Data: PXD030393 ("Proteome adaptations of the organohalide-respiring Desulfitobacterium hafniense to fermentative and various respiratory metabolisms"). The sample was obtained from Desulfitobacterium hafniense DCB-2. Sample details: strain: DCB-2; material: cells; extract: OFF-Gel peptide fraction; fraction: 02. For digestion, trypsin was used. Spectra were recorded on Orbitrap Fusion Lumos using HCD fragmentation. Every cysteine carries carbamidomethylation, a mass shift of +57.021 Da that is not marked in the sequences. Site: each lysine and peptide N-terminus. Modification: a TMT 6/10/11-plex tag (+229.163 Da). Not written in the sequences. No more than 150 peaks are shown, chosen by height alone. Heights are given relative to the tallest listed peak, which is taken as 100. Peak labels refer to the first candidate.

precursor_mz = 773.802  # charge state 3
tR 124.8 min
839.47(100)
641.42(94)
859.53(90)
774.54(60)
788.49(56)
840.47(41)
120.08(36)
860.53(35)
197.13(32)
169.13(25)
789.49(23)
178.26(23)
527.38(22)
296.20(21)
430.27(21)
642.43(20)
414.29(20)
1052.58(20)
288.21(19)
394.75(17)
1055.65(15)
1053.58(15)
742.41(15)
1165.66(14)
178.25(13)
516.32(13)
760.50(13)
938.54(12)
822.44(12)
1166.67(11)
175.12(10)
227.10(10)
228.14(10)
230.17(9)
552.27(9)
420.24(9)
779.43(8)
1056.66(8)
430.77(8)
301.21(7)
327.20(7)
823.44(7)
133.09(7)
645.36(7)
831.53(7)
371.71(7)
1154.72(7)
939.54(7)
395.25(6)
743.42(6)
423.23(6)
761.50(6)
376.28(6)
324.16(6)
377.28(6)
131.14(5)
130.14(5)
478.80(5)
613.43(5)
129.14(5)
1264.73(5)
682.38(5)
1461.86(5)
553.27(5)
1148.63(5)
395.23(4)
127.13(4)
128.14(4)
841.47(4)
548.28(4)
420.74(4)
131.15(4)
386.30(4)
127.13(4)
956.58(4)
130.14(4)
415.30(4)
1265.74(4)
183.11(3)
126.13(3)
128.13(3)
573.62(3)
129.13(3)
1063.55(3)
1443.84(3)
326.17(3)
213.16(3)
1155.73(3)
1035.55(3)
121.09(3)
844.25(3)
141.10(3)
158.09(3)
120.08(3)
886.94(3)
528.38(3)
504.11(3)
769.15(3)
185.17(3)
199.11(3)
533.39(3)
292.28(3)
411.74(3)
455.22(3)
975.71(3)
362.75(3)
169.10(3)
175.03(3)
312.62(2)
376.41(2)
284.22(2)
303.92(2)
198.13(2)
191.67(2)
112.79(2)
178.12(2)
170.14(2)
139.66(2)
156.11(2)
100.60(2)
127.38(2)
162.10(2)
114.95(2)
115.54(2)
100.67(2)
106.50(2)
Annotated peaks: 175.12 [y(1) +R], 288.21 [y(2) +L], 516.32 [y(4) +VE], 645.36 [y(5) +E], 742.41 [y(6) +P], 371.71 [y(6)^2], 839.47 [y(7) +P], 420.24 [y(7)^2], 938.54 [y(8) +V], 1052.58 [y(9) +N], 1165.66 [y(10) +L], 1264.73 [y(11) +V], 301.21 [b(1) +A], 414.29 [b(2) +I], 527.38 [b(3) +L], 641.42 [b(4) +N], 788.49 [b(5) +F], 859.53 [b(6) +A], 956.58 [b(7) +P], 1055.65 [b(8) +V], 1154.72 [b(9) +V], 158.09 [y(1)-NH3], 822.44 [y(7)-NH3], 1035.55 [y(9)-NH3], 1148.63 [y(10)-NH3], 1443.84 [y(13)-NH3], 386.30 [a(2)], 613.43 [a(4)], 760.50 [a(5)], 831.53 [a(6)], 141.10 [int AP-CO], 169.10 [int AP], 169.13 [int PV-CO], 185.17 [int VL-CO], 197.13 [int PV], 199.11 [int PE-CO], 213.16 [int VL], 227.10 [int PE], 228.14 [int LN], 296.20 [int PVV], 324.16 [int PPE], 326.17 [int PEV], 327.20 [int VLN], 423.23 [int VPPE], 455.22 [int PEVE], 552.27 [int PPEVE], 120.08 [F immonium], 230.17 [cleaved tag], 126.13 [reporter], 127.13 [reporter], 127.13 [reporter], 128.13 [reporter], 128.14 [reporter], 129.13 [reporter], 129.14 [reporter], 130.14 [reporter], 130.14 [reporter], 131.14 [reporter], 131.15 [reporter], 121.09 [F immonium+i], 170.14 [int PV-CO+i], 198.13 [int PV+i], 415.30 [b(2)+i], 420.74 [y(7)^2+i], 528.38 [b(3)+i], 553.27 [int PPEVE+i], 642.43 [b(4)+i], 743.42 [y(6)+i], 761.50 [a(5)+i], 789.49 [b(5)+i], 823.44 [y(7)-NH3+i], 840.47 [y(7)+i], 841.47 [y(7)+2i], 860.53 [b(6)+i], 939.54 [y(8)+i], 1053.58 [y(9)+i], 1056.66 [b(8)+i], 1155.73 [b(9)+i], 1166.67 [y(10)+i], 1265.74 [y(11)+i]
Interpretation: AILNFAPVVLNVPPEVELR [secure, 99%]
Calculated monoisotopic mass: 2318.3565 Da
Backbone bonds with an ion: 17 of 18
Precursor neutral mass: 2318.384 Da